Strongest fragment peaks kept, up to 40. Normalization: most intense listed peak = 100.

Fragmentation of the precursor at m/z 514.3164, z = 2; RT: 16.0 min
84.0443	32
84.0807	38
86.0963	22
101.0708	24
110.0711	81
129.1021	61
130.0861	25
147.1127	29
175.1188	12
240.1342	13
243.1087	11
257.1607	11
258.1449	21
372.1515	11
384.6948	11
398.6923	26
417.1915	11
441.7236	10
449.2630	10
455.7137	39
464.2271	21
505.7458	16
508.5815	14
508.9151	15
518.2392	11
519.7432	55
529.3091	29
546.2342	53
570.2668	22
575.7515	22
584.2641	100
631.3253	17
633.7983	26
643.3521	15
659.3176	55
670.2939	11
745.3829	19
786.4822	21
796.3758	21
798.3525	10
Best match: IQEILQRK
Chance of being right: 0.15
Competing matches: IQEKAVK(+56.03)R - 0.10
Fragment assignments (first sequence): y(1) +K 147.11; y(6) 786.48; y(1)-H2O 129.10; y(1)-NH3 130.09; y(7)-NH3^2 449.26; immonium E-H2O 84.04; immonium K-NH3 84.08; immonium L/I 86.10; immonium Q 101.07

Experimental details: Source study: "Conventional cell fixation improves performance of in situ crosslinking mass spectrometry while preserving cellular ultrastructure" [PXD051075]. Species in the dataset: Escherichia coli and Homo sapiens. Sample details: strain: A549; material: cells; treatment: 4% formaldehyde fixation; dose: 1 mM labeling reagent; time: 30 min labeling; medium: Ham's F-12K with 10% FBS. The peptides result from digestion with trypsin. The instrument in this experiment was Orbitrap Eclipse; ions were fragmented by HCD.